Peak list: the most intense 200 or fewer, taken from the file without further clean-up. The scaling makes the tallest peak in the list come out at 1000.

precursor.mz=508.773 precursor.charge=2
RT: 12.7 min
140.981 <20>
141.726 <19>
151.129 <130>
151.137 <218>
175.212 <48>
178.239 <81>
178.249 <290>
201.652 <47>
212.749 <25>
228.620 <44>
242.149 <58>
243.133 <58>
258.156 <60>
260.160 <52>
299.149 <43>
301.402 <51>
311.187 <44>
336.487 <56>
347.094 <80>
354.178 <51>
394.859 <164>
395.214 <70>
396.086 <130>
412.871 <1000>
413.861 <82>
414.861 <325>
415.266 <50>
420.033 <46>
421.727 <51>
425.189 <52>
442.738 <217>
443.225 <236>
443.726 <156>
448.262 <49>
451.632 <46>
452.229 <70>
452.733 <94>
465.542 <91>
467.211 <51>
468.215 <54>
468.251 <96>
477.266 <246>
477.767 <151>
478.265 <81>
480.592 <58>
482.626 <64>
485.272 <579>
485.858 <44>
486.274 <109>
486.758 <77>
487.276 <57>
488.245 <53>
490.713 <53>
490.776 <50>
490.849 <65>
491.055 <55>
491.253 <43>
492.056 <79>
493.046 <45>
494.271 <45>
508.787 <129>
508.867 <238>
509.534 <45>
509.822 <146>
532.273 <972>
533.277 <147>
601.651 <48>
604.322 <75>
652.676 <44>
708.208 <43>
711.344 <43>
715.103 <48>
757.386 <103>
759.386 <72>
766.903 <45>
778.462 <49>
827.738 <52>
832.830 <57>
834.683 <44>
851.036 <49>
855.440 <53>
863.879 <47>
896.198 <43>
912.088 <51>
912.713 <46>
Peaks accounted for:
m/z 260.160: y2 +QL
m/z 485.272: y4 +PQ
m/z 759.386: y6 +HH
m/z 258.156: b2 +TR
m/z 395.214: b3 +H
m/z 532.273: b4 +H
m/z 757.386: b6 +PQ
m/z 443.225: b7^2 +Q
m/z 242.149: y2-H2O
m/z 243.133: y2-NH3
m/z 354.178: int. PQQ
m/z 443.726: b7^2 iso1
m/z 486.274: y4 iso1
m/z 487.276: y4 iso2
m/z 533.277: b4 iso1
Best hit: TRHHPQQL - 0.95
Monoisotopic mass: 1015.5312 Da | Explained intensity: 30% | Bonds covered: 5 of 7 | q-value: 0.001 | Taxon: Homo sapiens | Precursor neutral mass: 1015.531 Da | Order not shown by the fragments: T1-R2, P5-Q6

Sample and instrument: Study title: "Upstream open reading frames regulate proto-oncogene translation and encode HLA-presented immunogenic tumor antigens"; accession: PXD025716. Source organism: Homo sapiens. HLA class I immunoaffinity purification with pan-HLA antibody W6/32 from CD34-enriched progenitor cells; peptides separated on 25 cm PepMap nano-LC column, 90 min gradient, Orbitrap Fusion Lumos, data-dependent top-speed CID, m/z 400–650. Conditions of this sample: material: CD34-enriched hematopoietic progenitor cells from mobilized blood; clinical group: benign (no hematological malignancy); extract: HLA class I peptides (W6/32 immunoaffinity); method: nano-LC-MS/MS, Orbitrap Fusion Lumos, CID, positive. Peptides analyzed as is, no protease digest. How were the ions fragmented? By CID.